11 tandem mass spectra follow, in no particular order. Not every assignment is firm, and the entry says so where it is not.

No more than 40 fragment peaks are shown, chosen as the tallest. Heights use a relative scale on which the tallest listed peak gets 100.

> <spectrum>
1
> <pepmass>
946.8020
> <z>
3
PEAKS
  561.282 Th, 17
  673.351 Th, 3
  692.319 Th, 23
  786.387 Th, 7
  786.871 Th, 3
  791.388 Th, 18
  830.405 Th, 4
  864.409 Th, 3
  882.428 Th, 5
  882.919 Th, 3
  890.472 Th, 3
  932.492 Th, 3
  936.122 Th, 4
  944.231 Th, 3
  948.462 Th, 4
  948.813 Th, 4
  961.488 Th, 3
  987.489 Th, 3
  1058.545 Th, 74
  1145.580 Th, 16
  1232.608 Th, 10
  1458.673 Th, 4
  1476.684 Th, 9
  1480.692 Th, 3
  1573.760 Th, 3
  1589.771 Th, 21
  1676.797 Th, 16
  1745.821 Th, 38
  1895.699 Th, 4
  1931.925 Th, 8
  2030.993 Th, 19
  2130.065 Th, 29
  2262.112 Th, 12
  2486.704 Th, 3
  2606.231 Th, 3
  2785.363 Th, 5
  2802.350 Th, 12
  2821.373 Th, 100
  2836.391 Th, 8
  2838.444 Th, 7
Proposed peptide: none found

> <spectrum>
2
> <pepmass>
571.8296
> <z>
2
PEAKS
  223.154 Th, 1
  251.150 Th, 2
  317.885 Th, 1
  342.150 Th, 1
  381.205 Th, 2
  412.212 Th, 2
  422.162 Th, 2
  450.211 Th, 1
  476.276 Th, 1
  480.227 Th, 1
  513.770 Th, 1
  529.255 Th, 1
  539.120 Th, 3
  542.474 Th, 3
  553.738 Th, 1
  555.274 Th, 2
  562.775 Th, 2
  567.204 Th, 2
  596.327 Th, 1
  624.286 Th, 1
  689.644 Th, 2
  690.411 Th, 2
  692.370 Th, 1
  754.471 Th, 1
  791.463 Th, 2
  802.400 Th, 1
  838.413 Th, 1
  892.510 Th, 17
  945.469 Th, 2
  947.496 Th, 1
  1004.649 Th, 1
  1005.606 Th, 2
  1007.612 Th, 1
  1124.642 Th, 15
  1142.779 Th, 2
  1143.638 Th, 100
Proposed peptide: HLTTK(hib)TISR (0.40)
Interpreted peaks:
a2: 223.154
b2: 251.150
y4: 476.276
y5: 690.411
y6: 791.463
y7: 892.510
y8: 1005.606

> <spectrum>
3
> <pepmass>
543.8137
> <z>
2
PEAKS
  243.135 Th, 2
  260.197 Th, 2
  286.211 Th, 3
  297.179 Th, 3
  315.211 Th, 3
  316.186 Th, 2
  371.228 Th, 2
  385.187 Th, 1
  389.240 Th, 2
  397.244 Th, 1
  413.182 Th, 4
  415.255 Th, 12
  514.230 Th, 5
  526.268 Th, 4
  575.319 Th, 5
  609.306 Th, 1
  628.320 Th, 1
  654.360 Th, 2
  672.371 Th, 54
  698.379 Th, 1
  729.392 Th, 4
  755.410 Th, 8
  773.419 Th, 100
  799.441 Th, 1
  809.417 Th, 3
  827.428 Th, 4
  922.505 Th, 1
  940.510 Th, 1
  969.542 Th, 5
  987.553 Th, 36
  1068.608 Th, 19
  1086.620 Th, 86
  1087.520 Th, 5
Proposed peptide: VK(hib)TPWELK (0.90)
PTMs: hydroxyisobutyrylation on K2
Molecular formula: C52H83N11O14
Interpreted peaks:
int(EL): 243.135
y2: 260.197
a2: 286.211
b2-17: 297.179
int(K(hib)T): 316.186
y3-18: 371.228
int(TPW): 385.187
y3: 389.240
b3-18: 397.244
int(PWE): 413.182
b3: 415.255
int(TPWE): 514.230
int(PWEL): 526.268
y4: 575.319
y5-18: 654.360
y5: 672.371
y6-18: 755.410
y6: 773.419
a6: 799.441
b6-18: 809.417
b6: 827.428
b7-18: 922.505
b7: 940.510
y7-18: 969.542
y7: 987.553
precursor: 1086.620

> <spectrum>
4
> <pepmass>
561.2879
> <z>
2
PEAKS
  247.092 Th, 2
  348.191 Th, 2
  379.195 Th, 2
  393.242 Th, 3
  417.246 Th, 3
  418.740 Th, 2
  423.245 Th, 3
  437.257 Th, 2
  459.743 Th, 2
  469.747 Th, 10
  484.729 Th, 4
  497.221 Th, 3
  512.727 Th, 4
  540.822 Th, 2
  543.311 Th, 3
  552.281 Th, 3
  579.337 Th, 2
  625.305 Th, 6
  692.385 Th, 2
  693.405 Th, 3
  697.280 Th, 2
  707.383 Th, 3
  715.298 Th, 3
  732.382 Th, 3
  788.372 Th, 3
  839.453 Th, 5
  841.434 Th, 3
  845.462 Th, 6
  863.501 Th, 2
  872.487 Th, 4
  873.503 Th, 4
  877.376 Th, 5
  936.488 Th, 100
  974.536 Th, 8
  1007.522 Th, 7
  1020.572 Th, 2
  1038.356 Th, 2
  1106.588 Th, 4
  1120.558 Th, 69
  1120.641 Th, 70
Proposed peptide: NAPM(ox)LKSMK(hib) (0.60); NAPM(ox)LK(hib)SMK (0.20); NAPMLK(hib)SM(ox)K (0.10)
Interpreted peaks under the best match:
y7-18^2: 459.743
precursor-18^2: 552.281
y6: 839.453
y7-64: 872.487
y7: 936.488
y8: 1007.522

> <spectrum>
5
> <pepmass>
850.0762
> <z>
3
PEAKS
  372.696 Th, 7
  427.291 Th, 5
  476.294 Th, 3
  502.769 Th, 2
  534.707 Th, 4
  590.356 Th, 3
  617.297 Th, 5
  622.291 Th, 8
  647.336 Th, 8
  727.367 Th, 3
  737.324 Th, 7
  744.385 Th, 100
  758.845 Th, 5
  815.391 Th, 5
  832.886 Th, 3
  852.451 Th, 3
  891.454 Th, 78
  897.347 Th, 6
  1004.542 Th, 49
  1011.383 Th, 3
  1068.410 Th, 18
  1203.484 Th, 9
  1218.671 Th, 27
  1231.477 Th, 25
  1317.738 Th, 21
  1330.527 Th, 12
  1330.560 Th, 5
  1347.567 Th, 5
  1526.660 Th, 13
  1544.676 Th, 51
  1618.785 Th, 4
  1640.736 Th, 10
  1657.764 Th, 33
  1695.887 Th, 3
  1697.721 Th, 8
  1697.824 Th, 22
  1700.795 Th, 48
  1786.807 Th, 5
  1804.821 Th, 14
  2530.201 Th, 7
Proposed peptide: HEQNIDC(cam)GGGYVK(hib)LFPSGLDQK (0.90)
PTMs: carbamidomethylation on C7 and hydroxyisobutyrylation on K13
Molecular formula: C111H170N30O37S
Interpreted peaks:
y7^2: 372.696
int(VK(hib)L): 427.291
y9^2: 502.769
b10^2: 534.707
int(YVK(hib)L): 590.356
b5: 622.291
y6: 647.336
y7-17: 727.367
b6: 737.324
y7: 744.385
y8: 891.454
b7: 897.347
y9: 1004.542
b9: 1011.383
b10: 1068.410
a11: 1203.484
y10: 1218.671
b11: 1231.477
y11: 1317.738
b12: 1330.560
b13-18: 1526.660
b13: 1544.676
b14-17: 1640.736
b14: 1657.764
b15-18: 1786.807
b15: 1804.821

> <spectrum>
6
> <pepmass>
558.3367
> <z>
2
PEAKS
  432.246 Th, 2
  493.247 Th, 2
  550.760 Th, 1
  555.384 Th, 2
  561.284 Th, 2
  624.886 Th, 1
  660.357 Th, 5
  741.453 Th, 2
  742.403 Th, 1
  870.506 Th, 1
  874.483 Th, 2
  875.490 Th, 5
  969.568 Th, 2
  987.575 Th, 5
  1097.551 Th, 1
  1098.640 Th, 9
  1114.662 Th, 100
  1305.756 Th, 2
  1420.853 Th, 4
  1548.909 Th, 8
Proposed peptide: KLK(hib)VEGLDK (0.40)
Interpreted peaks:
y4: 432.246
b4: 555.384
y5: 561.284
y6: 660.357
b6: 741.453
y7: 874.483
b8: 969.568
y8: 987.575

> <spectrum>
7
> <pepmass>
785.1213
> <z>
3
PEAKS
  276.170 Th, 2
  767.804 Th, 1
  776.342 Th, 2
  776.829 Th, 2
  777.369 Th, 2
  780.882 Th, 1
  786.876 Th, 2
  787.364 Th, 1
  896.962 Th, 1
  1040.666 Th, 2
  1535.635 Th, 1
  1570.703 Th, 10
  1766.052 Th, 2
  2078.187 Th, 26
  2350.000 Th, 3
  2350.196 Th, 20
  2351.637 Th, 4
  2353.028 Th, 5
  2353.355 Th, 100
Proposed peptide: FKPNTPIGMLDVEK(hib)VILKPK (0.15); FKPNTPIGMLDVEKVILK(hib)PK (0.15)
Interpreted peaks under the best match:
b2: 276.170
y8: 1040.666
y15: 1766.052
y18: 2078.187
precursor: 2353.355

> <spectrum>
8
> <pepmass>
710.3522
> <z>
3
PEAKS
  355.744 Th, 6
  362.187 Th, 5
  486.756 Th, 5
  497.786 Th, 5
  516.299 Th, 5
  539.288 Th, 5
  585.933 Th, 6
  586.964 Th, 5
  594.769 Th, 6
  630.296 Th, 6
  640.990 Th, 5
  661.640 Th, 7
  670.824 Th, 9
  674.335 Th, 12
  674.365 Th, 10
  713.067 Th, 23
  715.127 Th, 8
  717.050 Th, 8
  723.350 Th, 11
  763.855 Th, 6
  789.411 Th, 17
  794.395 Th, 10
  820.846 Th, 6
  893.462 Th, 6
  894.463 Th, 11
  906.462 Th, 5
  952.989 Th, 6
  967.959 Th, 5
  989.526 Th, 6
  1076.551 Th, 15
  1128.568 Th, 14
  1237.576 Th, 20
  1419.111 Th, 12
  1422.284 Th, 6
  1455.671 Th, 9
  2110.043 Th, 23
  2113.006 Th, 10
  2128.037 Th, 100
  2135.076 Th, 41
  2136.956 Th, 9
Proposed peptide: AWGAHVTAVC(cam)SK(lac)DASELVR (0.40)
Interpreted peaks:
y8-17^2: 486.756
b12^2: 670.824
b7: 723.350
b14^2: 763.855
y7: 789.411
b8: 794.395
b9: 893.462
y8: 989.526
y9: 1076.551
b13: 1455.671

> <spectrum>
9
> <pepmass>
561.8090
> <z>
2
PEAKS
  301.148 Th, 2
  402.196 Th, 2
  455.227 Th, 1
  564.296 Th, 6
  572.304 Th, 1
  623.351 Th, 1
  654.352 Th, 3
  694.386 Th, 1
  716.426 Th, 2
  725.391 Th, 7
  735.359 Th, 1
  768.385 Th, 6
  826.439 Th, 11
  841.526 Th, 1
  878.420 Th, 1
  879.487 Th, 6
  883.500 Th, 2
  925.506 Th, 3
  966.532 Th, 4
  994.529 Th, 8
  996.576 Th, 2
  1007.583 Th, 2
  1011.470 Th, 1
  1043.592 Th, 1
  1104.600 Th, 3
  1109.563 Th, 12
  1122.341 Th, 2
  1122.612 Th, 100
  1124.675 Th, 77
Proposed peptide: DKYK(hib)NIGAK (0.20); DKYKNIGAK(hib) (0.15)
Interpreted peaks under the best match:
y6: 716.426
b5: 735.359
y7: 879.487
y8: 1007.583
precursor: 1122.612

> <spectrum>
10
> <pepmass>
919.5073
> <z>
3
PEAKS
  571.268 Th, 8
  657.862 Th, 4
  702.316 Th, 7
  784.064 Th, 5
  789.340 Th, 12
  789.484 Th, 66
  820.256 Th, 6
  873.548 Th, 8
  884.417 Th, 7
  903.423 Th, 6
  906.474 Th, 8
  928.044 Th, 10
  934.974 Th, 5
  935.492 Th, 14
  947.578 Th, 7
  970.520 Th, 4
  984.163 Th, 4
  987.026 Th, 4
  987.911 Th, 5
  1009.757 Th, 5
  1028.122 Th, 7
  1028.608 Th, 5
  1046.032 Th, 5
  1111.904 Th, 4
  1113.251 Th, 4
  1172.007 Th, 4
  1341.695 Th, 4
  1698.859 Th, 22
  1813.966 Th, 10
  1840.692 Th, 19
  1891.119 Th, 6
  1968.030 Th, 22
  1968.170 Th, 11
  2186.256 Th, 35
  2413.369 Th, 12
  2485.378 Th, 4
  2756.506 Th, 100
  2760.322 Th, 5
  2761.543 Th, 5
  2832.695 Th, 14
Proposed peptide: AEAADLMSLKPK(hib)LDELGVPLYAVVK (0.20); AEAADLMSLK(hib)PKLDELGVPLYAVVK (0.15)
Interpreted peaks under the best match:
b6: 571.268
b7: 702.316
b8: 789.340
y7: 789.484
b9-18: 884.417
b16^2: 906.474
y16^2: 928.044
b17^2: 934.974
y18^2: 1028.122
b12: 1341.695
b15: 1698.859
b18: 1968.030
y17: 1968.170
y19: 2186.256
y22: 2485.378
precursor: 2756.506

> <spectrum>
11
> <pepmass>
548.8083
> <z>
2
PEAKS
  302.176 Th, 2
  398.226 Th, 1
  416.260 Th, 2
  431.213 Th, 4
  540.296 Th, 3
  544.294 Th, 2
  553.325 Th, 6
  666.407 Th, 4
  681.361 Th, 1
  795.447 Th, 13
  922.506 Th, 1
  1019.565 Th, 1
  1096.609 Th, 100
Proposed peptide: SK(hib)EIHLQR (0.85)
PTMs: hydroxyisobutyrylation on K2
Molecular formula: C47H81N15O15
Interpreted peaks:
b2: 302.176
y6^2: 398.226
y3: 416.260
b3: 431.213
precursor-17^2: 540.296
b4: 544.294
y4: 553.325
y5: 666.407
b5: 681.361
y6: 795.447
b7: 922.506
precursor: 1096.609

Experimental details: Species of origin: Mus musculus. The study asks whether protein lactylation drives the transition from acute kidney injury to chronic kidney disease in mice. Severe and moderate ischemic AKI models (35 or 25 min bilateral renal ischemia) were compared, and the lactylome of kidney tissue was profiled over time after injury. Protease used: trypsin. Instrument used: timsTOF Pro. These are deconvoluted peaks, so an ion of higher charge, the precursor included, can appear at its 1+ m/z.